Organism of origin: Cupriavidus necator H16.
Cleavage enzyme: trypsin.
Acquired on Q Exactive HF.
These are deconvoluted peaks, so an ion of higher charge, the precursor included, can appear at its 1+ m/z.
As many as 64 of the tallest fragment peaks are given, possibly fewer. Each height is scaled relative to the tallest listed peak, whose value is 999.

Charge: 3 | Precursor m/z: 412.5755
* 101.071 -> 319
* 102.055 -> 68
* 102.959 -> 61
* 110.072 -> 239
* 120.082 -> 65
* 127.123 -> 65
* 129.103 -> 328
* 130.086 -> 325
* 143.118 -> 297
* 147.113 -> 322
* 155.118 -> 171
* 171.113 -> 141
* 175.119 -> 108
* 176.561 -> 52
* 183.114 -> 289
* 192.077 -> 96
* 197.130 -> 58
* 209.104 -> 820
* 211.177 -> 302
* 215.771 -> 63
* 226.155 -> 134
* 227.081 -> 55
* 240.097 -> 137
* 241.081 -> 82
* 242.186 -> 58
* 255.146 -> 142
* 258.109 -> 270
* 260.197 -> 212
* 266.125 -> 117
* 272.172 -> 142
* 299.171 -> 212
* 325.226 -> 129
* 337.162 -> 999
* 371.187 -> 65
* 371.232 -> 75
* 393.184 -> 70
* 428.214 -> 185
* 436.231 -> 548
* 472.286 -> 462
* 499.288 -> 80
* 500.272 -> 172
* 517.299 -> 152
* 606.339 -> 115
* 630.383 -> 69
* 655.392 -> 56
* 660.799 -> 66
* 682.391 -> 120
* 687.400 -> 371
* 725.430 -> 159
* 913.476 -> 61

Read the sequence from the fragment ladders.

The precursor's neutral mass is 1234.705 Da, given m/z 412.5755 and charge 3+.

y series, reading in from the C-terminus, initial value water plus a proton (19.018):
y1 147.113: +128.095 = K
y2 260.197: +113.084 = L/I
y4 517.299: +257.102 = tentatively A + W, or C(+57.02) + P, or E + Q, order unknown
y5 630.383: +113.084 = L/I
y6 687.400: +57.017 = G
From the last y ion to the whole peptide (MH+): 548.31 = residues not identified by this step

Stepping through the b ions from the N-terminus, beginning from a proton (1.007):
b2 209.104: +208.097 = tentatively A + H, order unknown
b3 337.162: +128.058 = Q
b4 436.231: +99.069 = V
b6 606.339: +170.108 = tentatively A + V, or G + L/I, order unknown

b 436.231 plus y 687.400 differs from the neutral mass plus two protons by 113.09 = L/I

So far the sequence reads [208.097 Da]QVLGL[257.102 Da]LK, with masses in place of the unread parts. L = Leu or Ile.

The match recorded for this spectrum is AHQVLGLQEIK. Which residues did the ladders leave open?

The gap of 208.097 is AH, calculated 208.096.
The gap of 257.102 is QE, calculated 257.101.
Total: 1234.703 Da calculated, 1234.705 Da from the precursor.

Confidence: 0.99
Marked peaks:
101.071  imm(Q)
102.055  imm(E)
110.072  imm(H)
129.103  y(1)-18
130.086  y(1)-17
143.118  int(LG-28)
147.113  y(1)
171.113  int(LG)
209.104  b(2)
240.097  int(QE-18)
242.186  y(2)-18
258.109  int(QE)
260.197  y(2)
266.125  int(HQ)
299.171  int(GLQ)
337.162  b(3)
371.232  y(3)-18
428.214  int(GLQE)
436.231  b(4)
499.288  y(4)-18
500.272  y(4)-17
517.299  y(4)
606.339  b(6)
630.383  y(5)
687.400  y(6)